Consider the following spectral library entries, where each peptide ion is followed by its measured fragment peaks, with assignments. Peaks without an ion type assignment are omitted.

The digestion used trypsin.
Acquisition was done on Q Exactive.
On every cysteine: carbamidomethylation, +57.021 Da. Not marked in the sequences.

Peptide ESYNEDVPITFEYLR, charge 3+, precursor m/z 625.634
102.056	1908 (a1+)
112.087	357 (imm(R-NH3))
120.081	6357 (imm(F))
136.076	8433 (imm(Y))
158.093	1002 (y1-NH3+)
175.119	3811 (y1+)
183.150	4822 (PI-CO internal)
187.145	336 (IT-CO internal)
197.128	395 (VP internal)
199.071	1138 (b2-H2O+)
211.144	1554 (PI internal)
215.139	383 (IT internal)
221.129	2054 (TF-CO internal)
244.093	1593 (NE internal)
249.123	771 (TF internal)
271.176	1068 (y2-NH3+)
277.118	699 (FE internal)
288.203	639 (y2+)
294.181	574 (PIT-H2O internal)
312.193	484 (PIT internal)
359.121	1667 (NED internal)
362.132	524 (b3-H2O+)
378.167	674 (TFE internal)
434.238	408 (y3-NH3+)
451.266	1682 (y3+)
510.782	357 (y8-H2O++)
580.313	1243 (y4+)
605.215	615 (b5-H2O+)
727.379	3093 (y5+)
828.425	10000 (y6+)
941.513	2245 (y7+)
1038.553	3640 (y8+)
Confidence in the match: 99%

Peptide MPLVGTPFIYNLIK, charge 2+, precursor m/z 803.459
104.051	3696 (imm(M))
120.081	1381 (imm(F))
129.102	479 (y1-H2O+)
130.086	514 (y1-NH3+)
136.076	2532 (imm(Y))
147.113	1111 (y1+)
181.097	1043 (TP-H2O internal)
183.149	4385 (PL-CO internal)
199.107	240 (TP internal)
200.141	285 (NL-CO internal)
201.106	2216 (a2+)
211.144	4829 (PL internal)
217.134	1234 (PF-CO internal)
228.135	439 (NL internal)
229.101	2137 (b2+)
245.128	1963 (PF internal)
249.161	345 (IY-CO internal)
260.198	1072 (y2+)
277.153	322 (IY internal)
278.115	1511 (YN internal)
310.212	1600 (PLV internal)
324.174	1300 (b3-H2O+)
342.185	10000 (b3+)
358.212	1257 (PFI internal)
373.281	340 (y3+)
391.197	1262 (IYN internal)
413.258	1116 (a4+)
441.253	443 (b4+)
459.264	457 (TPFI internal)
468.284	246 (PLVGT internal)
487.323	1334 (y4+)
498.271	265 (b5+)
521.277	392 (PFIY internal)
635.320	640 (PFIYN internal)
650.389	1770 (y5+)
748.404	1320 (PFIYNL internal)
956.519	416 (b9+)
1007.593	3923 (y8+)
1165.649	1779 (y10+)
1264.714	1128 (y11+)
Confidence in the match: 99%

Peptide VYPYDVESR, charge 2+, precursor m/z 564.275
102.055	337 (imm(E))
112.087	256 (imm(R-NH3))
136.076	10000 (imm(Y))
158.092	475 (y1-NH3+)
175.119	1827 (y1+)
233.129	3171 (YP-CO internal)
235.144	3159 (a2+)
261.124	285 (YP internal)
262.151	2461 (y2+)
263.137	129 (b2+)
376.148	1270 (PYD internal)
391.191	331 (y3+)
490.263	3025 (y4+)
605.289	3301 (y5+)
768.352	4873 (y6+)
865.406	6846 (y7+)
Confidence in the match: 99%

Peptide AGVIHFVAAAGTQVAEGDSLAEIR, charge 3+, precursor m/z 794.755
101.070	3474 (a2+)
102.056	903 (imm(E))
110.072	4622 (imm(H))
115.087	1672 (AA-CO internal)
120.081	10000 (imm(F))
129.066	734 (b2+)
141.066	1671 (GT-H2O internal)
143.081	868 (AA internal)
143.118	6987 (VA-CO internal)
158.093	2522 (y1-NH3+)
159.077	756 (GT internal)
171.114	6968 (VA internal)
173.093	1146 (AE-CO internal)
175.120	5396 (y1+)
201.087	2585 (AE internal)
212.103	2856 (TQ-H2O internal)
228.134	1710 (b3+)
230.114	1837 (TQ internal)
270.182	1498 (GVI internal)
288.203	3298 (y2+)
478.279	909 (b5+)
625.350	1387 (b6+)
688.404	5356 (y6+)
724.410	2395 (b7+)
860.454	7344 (y8+)
866.488	4502 (b9+)
937.526	3252 (b10+)
989.499	3750 (y9+)
994.539	892 (b11+)
1060.523	8472 (y10+)
1077.563	707 (b12-H2O+)
1159.606	1797 (y11+)
Confidence in the match: 99%

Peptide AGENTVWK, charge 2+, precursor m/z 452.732
102.056	5127 (imm(E))
129.066	5083 (b2+)
129.103	4534 (y1-H2O+)
130.087	3477 (y1-NH3+)
147.113	4316 (y1+)
159.077	1836 (GE-CO internal)
159.092	3823 (imm(W))
169.061	406 (GE-H2O internal)
173.129	756 (TV-CO internal)
183.113	457 (TV-H2O internal)
187.072	2223 (GE internal)
188.103	439 (NT-CO internal)
198.088	1392 (NT-H2O internal)
201.123	421 (TV internal)
216.099	1384 (NT internal)
226.083	963 (EN-H2O internal)
244.094	467 (EN internal)
286.155	463 (VW internal)
301.114	931 (GEN internal)
315.177	1113 (y5-H2O++)
316.166	2104 (y2-NH3+)
327.131	1500 (ENT-H2O internal)
333.193	10000 (y2+)
345.142	974 (ENT internal)
402.164	1085 (GENT internal)
432.260	1663 (y3+)
533.307	1121 (y4+)
630.325	949 (y5-NH3+)
647.352	2104 (y5+)
776.399	407 (y6+)
833.416	1925 (y7+)
Confidence in the match: 99%